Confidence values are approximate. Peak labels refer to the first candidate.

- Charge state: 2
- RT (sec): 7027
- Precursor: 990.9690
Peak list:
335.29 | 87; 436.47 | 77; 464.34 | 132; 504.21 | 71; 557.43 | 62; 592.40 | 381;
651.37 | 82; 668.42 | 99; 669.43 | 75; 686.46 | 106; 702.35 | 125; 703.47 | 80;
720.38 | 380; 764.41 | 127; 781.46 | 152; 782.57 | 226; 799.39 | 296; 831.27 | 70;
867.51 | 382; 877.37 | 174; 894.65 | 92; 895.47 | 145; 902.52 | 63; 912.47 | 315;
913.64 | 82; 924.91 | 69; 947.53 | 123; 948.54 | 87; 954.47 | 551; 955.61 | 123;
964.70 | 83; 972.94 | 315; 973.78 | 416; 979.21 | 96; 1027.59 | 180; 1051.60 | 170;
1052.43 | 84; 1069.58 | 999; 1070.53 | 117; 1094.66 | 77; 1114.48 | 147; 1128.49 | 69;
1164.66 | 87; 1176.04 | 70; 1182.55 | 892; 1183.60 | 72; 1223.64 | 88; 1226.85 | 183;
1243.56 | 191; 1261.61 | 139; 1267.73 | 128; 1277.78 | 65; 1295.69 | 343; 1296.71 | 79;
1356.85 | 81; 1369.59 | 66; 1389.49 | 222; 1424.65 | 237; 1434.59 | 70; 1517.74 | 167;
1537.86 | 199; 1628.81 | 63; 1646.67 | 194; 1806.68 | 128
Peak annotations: 1069.58 -> y8; 1182.55 -> y9; 954.47 -> y7; 867.51 -> y6; 592.40 -> y4; 720.38 -> y5; 1295.69 -> y10; 912.47 -> b8; 799.39 -> b7; 1424.65 -> y11; 782.57 -> b7-NH3; 1389.49 -> b12; 1537.86 -> y12; 1646.67 -> b14; 1243.56 -> b11-H2O; 1027.59 -> b9; 1517.74 -> b13; 781.46 -> b7-H2O; 1114.48 -> b10; 895.47 -> b8-NH3; 1261.61 -> b11; 464.34 -> y3; 1806.68 -> b15; 702.35 -> y5-H2O; 955.61 -> y7 iso1; 947.53 -> y15++; 1070.53 -> y8 iso1; 686.46 -> b6; 668.42 -> b6-H2O; 894.65 -> b8-H2O; 335.29 -> y2; 913.64 -> b8 iso1; 1296.71 -> y10 iso1; 1183.60 -> y9 iso1; 1277.78 -> y10-H2O; 1628.81 -> b14-H2O; 557.43 -> b5
Peptide call: SNEILEIIDSFQQEC(+57.02)R
How sure: secure
Calculated mass: 1979.9259 Da | Explained intensity: 73% | Bond coverage: 13 of 15 | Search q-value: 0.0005 | Order taken from the database: N2-I4

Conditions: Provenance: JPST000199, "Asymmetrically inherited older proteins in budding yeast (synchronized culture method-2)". This one is from Saccharomyces cerevisiae. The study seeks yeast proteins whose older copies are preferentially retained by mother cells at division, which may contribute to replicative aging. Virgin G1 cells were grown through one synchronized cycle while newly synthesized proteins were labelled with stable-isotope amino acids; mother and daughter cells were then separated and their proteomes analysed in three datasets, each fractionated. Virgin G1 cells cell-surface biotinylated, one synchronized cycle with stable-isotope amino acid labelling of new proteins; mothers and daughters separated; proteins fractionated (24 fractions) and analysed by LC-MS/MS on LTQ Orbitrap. Conditions of this sample: run type: fraction series; material: mother cells; time: one synchronized cell cycle from virgin G1 cells; fraction: 2. Proteins were proteolysed with trypsin. Analysis was carried out on LTQ Orbitrap. Fragment tolerance: 0.5 m/z.